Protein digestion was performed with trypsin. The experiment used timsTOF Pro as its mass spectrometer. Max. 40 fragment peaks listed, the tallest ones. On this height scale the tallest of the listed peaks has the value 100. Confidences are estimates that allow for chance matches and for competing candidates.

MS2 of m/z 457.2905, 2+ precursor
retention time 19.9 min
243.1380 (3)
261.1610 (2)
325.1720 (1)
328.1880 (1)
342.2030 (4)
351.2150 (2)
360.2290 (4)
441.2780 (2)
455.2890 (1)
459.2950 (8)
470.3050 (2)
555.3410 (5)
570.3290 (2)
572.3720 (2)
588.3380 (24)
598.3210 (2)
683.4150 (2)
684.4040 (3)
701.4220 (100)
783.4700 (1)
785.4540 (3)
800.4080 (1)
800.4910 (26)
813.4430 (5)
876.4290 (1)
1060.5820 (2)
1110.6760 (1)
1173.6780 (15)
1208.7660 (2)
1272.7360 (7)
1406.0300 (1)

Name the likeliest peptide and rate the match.
1) IVIEVVNK, very high

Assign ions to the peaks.
y6 = 701.4220 | y7 = 800.4910 | y5 = 588.3380 | y4 = 459.2950 | y3 = 360.2290 | VIE internal = 342.2030 | y5-H2O = 570.3290 | y6-H2O = 683.4150 | y6^2 = 351.2150 | b4 = 455.2890 | y7-NH3 = 783.4700 | EVV internal = 328.1880

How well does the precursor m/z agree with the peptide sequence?
Using the theoretical m/z of 457.2895, one obtains an error of +2.2 ppm.

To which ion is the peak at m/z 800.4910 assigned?
At m/z 800.4910 the ion is y7, which denotes the last 7 residues (VIEVVNK), charge 1+.

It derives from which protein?
Lipid-binding serum glycoprotein N-terminal domain-containing protein (L916_04384, W2JIG3), residues 270 to 277 (shared; other genes: 9).

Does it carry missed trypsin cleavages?
No missed sites.